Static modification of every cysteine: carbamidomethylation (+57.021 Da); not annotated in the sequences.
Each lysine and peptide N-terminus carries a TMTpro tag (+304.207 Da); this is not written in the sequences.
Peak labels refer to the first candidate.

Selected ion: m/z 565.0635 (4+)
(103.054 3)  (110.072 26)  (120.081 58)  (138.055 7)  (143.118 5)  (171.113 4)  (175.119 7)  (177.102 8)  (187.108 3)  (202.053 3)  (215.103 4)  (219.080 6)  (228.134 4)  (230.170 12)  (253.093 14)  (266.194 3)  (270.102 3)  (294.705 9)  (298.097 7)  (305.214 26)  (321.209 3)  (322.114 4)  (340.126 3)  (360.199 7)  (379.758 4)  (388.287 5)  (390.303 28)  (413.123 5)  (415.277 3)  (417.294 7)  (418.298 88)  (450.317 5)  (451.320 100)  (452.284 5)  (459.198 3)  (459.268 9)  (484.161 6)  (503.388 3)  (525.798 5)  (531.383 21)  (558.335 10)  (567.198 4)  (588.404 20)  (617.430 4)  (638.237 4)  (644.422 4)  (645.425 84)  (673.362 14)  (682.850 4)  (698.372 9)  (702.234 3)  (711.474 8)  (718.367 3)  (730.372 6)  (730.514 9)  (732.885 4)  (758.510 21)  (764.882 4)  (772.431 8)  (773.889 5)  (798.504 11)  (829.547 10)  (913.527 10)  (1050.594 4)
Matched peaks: {"110.072": "H immonium", "120.081": "F immonium", "143.118": "int IG-CO", "171.113": "int IG", "219.080": "int AM[+15.9949]", "228.134": "int IGG", "253.093": "int HD", "270.102": "int CH-CO", "298.097": "int CH", "305.214": "tag ion", "322.114": "int HDS-H2O", "340.126": "int HDS", "390.303": "a1", "413.123": "int CHD", "418.298": "b1", "451.320": "y1", "484.161": "int ACHD", "503.388": "a2", "525.798": "y6^2+", "531.383": "b2", "588.404": "b3", "617.430": "a4", "645.425": "b4", "711.474": "y3", "730.372": "b11^2+", "730.514": "a5", "758.510": "b5", "764.882": "b12-H2O^2+", "773.889": "b12^2+", "798.504": "y4", "829.547": "b6", "913.527": "y5", "1050.594": "y6"}
Sequences that fit:
* LIGGLAM[+15.9949]ACHDSFLK: 99%
PTMs: oxidation on M7 | Monoisotopic mass: 2256.2256 Da | Cleavages seen: 11 of 14 | From protein: Protein S100-A11 (S100A11, P31949) | Organism: Homo sapiens | Peptide ends: one end was not made by the enzyme

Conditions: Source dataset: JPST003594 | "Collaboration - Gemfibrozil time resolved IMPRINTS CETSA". The sample derives from Homo sapiens. The sample: strain: PC3; fraction: 18. Proteins were cut into peptides with trypsin. Mass spectrometer Q Exactive, fragmentation HCD.